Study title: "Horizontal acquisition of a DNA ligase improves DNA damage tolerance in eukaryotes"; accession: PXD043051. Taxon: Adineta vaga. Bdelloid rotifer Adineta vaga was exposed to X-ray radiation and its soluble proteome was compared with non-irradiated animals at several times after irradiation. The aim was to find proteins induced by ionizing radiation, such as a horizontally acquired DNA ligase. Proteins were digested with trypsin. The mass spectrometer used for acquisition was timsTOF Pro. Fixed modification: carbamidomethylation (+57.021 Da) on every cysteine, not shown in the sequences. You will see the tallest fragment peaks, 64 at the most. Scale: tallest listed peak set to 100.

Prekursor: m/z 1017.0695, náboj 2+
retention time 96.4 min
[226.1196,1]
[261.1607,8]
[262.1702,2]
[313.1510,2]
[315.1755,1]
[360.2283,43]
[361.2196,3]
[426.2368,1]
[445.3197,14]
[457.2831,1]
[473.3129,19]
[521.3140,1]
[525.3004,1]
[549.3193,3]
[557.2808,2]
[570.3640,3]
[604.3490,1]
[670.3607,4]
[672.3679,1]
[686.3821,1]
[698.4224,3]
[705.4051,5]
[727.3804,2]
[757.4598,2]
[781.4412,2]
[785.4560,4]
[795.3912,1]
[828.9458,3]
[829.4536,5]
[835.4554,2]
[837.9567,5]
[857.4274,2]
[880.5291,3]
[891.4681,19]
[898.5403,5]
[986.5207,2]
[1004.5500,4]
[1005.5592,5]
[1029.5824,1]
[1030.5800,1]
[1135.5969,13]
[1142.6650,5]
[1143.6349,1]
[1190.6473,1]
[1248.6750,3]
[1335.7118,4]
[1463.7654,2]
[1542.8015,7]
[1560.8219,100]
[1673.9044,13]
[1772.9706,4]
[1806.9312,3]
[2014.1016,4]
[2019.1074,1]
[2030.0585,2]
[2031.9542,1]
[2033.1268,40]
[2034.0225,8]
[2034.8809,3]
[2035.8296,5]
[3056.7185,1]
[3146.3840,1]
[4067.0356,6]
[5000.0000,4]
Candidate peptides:
#1 IFVIPQSIMLGEGVNLFR, 99%
Precursor mass error: +3.2 ppm | Bonds covered: 11 of 17 | Order not shown by the fragments: I1-F2, G11-E12, G13-V14, N15-R18
Fragment annotation: 1560.8219 y14, 360.2283 b3, 2033.1268 p, 891.4681 y8, 473.3129 b4, 445.3197 a4, 1673.9044 y15, 1135.5969 y10, 261.1607 b2, 1542.8015 y14-H2O, 705.4051 y6, 1142.6650 b10, 829.4536 y15-NH3 2+ isotope, 1005.5592 y9 isotope, 898.5403 b8, 1004.5500 y9, 1335.7118 y12, 785.4560 b7, 670.3607 int. PQSIML, 1772.9706 y16, 880.5291 b8-H2O, 549.3193 y4, 698.4224 b6, 570.3640 b5, 828.9458 y15-NH3 2+, 1248.6750 y11, 1463.7654 y13, 757.4598 a7, 313.1510 int. PQS, 1030.5800 b9 isotope, 457.2831 int. FVIP, 1029.5824 b9, 426.2368 int. IPQS, 226.1196 int. PQ